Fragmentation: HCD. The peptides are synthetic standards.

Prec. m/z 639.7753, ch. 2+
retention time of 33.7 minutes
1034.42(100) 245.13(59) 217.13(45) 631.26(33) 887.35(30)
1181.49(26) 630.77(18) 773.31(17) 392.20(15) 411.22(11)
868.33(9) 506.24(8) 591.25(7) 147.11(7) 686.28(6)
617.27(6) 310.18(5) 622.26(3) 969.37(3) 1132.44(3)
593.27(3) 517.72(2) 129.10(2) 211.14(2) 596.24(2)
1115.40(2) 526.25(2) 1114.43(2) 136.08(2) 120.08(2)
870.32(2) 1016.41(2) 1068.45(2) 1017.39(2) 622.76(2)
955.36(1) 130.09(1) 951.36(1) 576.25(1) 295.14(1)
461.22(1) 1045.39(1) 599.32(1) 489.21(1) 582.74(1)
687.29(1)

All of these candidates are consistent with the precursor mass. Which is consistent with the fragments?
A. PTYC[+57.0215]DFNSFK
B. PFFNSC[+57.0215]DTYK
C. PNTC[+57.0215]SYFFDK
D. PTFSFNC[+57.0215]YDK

The answer is B.

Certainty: 99%
Ions assigned:
y1	147.11
y2	310.18
y3	411.22
y4	526.25
y5	686.28
y6	773.31
y7	887.35
y8	1034.42
y8++	517.72
y9	1181.49
y9++	591.25
b2	245.13
b3	392.20
b4	506.24
b5	593.27
b7	868.33
b8	969.37
b9	1132.44
y1-H2O	129.10
y1-NH3	130.09
y8-H2O	1016.41
y8-NH3	1017.39
y9-NH3++	582.74
b4-NH3	489.21
b5-NH3	576.25
b8-H2O	951.36
b9-H2O	1114.43
b9-NH3	1115.40
a2	217.13
precursor-H2O++	630.77
precursor-NH3++	631.26
internal FF	295.14
immonium F	120.08
immonium Y	136.08